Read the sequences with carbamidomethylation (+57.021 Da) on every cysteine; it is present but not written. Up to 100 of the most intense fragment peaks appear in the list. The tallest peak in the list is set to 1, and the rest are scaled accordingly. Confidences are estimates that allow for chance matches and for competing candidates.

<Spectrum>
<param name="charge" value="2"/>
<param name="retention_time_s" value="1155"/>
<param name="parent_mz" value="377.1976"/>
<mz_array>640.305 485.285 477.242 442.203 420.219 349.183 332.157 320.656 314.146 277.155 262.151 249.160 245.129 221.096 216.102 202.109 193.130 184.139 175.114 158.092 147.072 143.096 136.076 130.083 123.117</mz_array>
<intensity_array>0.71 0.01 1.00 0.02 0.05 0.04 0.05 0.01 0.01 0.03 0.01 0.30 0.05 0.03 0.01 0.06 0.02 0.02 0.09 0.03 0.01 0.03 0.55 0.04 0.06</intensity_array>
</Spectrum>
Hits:
1. IYGASSR | 99%
Chemical formula: C32H52N10O11; Share of listed intensity explained: 86%; Source protein: Immunoglobulin kappa variable 3-20 (IGKV3-20, P01619); Species: Homo sapiens; Neutral mass: 752.381 Da; Residues whose order the peaks leave open: S6-R7
Ions assigned:
mz,ion
136.076,imm. Y
158.092,y1-NH3
249.160,a2
262.151,y2
277.155,b2
320.656,y6(2+)
332.157,y3-NH3
349.183,y3
420.219,y4
477.242,y5
640.305,y6

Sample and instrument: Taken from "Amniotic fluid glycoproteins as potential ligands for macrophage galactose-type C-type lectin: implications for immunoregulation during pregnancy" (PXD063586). Organism(s): Homo sapiens. The study tests whether human amniotic fluid glycoproteins bind the macrophage galactose-type C-type lectin (MGL, CLEC10A), a possible immunoregulatory route during pregnancy. Amniotic fluid proteins were isolated by MGL pull-down and by the GalNAc-binding lectins WFL and VVL, and identified by LC-MS/MS. MGL-isolated proteins were also separated by gel into fractions. Recorded for this sample: material: amniotic fluid. Enzyme used for proteolysis: trypsin. The mass spectrometer used for acquisition was Orbitrap Exploris 480.